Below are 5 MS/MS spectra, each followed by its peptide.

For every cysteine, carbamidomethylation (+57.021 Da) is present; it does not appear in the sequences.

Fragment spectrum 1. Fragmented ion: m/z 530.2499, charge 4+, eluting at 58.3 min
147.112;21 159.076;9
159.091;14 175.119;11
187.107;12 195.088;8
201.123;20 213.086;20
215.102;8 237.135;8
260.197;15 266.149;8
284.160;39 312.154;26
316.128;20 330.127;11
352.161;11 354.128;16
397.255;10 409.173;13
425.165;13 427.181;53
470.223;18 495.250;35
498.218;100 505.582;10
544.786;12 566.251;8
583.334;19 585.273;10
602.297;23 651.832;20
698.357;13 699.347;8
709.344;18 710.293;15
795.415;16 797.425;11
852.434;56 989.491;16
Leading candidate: [Acetyl]-M[Oxidation]DIDAPDVDVHGPDWHLK - fairly high
Monoisotopic mass: 2116.9524 Da | Precursor error: +8.5 ppm | Explained intensity: 52% | Measured neutral mass: 2116.970 Da
Peak identities:
147.112: y1
159.091: Imm-W
260.197: y2
312.154: int PDV
330.127: int DVD
352.161: int DVH
397.255: y3
427.181: int PDVD
495.250: y8^2
505.582: y13^3
544.786: y9^2
583.334: y4
602.297: y10^2
651.832: y11^2
698.357: y5
709.344: y12^2
795.415: y6
852.434: y7
989.491: y8

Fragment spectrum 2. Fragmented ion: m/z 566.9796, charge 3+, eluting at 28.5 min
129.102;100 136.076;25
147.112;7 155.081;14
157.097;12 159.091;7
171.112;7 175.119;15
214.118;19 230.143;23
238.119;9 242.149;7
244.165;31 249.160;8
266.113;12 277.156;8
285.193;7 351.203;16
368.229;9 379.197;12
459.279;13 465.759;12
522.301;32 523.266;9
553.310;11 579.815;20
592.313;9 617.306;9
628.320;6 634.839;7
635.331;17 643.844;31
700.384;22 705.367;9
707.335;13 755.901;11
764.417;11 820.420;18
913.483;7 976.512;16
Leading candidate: [Carbamyl]-KQLQDIATLADQRR - high
Monoisotopic mass: 1697.9173 Da | Precursor error: -0.2 ppm | Explained intensity: 36% | Measured neutral mass: 1697.917 Da
Peak identities:
175.119: y1
230.143: y3^2
459.279: y3
465.759: y8^2
522.301: y9^2
579.815: y10^2
628.320: y5-NH3
634.839: y11-H2O^2
635.331: y11-NH3^2
643.844: y11^2
700.384: y12^2
755.901: y13-NH3^2
764.417: y13^2
913.483: y8-NH3

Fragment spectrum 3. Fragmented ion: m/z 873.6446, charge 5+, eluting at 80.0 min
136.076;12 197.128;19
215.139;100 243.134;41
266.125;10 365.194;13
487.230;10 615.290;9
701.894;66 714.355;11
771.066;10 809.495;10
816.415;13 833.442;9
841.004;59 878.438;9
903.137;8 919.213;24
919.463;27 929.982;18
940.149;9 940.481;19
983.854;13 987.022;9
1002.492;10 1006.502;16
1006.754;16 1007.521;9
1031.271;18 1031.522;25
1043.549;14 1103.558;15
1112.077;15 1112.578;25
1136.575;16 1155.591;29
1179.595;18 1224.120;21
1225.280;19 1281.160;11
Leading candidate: EIVSYVHQVCEALQFLHSHNIGHFDIRPENIIYQTR via the M+1 peak - fairly high
Monoisotopic mass: 4362.1756 Da | Explained intensity: 54% | Measured neutral mass: 4363.187 Da (M+1 peak)
Peak identities:
136.076: Imm-Y
215.139: a2
243.134: b2
266.125: int HQ
365.194: int VHQ
487.230: int SYVH
701.894: y11^2
714.355: b18^3
816.415: y20^3
903.137: y22^3
929.982: y15^2
1043.549: y17^2
1103.558: y27^3
1112.077: y18^2
1112.578: y18^2+i
1136.575: y28^3
1155.591: y19^2
1224.120: y20^2

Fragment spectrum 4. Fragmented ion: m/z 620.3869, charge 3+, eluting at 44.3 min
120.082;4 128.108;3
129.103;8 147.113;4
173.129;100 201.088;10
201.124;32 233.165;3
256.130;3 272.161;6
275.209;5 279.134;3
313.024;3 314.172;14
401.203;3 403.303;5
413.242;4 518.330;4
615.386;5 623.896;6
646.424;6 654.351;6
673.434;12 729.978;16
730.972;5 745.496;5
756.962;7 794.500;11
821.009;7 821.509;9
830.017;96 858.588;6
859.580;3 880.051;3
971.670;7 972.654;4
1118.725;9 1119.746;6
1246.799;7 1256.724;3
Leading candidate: TVAELVQFLLVKDKKK - high
Monoisotopic mass: 1858.1292 Da | Precursor error: +5.2 ppm | Explained intensity: 88% | Measured neutral mass: 1858.139 Da
Peak identities:
120.082: Imm-F
129.103: y1-H2O
147.113: y1
173.129: a2
201.088: int AE
201.124: b2
272.161: b3
275.209: y2
314.172: int AEL
401.203: b4
403.303: y3
413.242: int VAEL
518.330: y4
615.386: y10-NH3^2
623.896: y10^2
646.424: y5
673.434: y11^2
729.978: y12^2
745.496: y6
794.500: y13^2
821.009: y14-H2O^2
821.509: y14-NH3^2
830.017: y14^2
858.588: y7
971.670: y8
1118.725: y9
1246.799: y10

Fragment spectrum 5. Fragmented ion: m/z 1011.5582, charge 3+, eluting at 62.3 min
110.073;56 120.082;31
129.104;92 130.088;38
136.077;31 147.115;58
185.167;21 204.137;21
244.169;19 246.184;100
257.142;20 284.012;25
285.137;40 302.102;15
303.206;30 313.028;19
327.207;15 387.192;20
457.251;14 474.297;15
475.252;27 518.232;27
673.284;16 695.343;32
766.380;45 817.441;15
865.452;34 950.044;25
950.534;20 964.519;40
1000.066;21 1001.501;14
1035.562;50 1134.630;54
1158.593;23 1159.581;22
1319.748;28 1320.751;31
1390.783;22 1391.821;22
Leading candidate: ESLIDGIKRATDVMIAGKVAVVAGYGDVGK - fairly high
Monoisotopic mass: 3031.6376 Da | Precursor error: +5.0 ppm | Explained intensity: 54% | Measured neutral mass: 3031.653 Da
Peak identities:
129.104: y1-H2O
130.088: y1-NH3
136.077: Imm-Y
147.115: y1
204.137: y2
303.206: y3
327.207: int VVAG
387.192: int ATDV
475.252: y5
695.343: y7
766.380: y8
865.452: y9
964.519: y10
1035.562: y11
1134.630: y12
1319.748: y14
1320.751: y14+i
1390.783: y15

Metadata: The sample material stems from Homo sapiens. Proteins were proteolysed with trypsin. Fragmentation by HCD.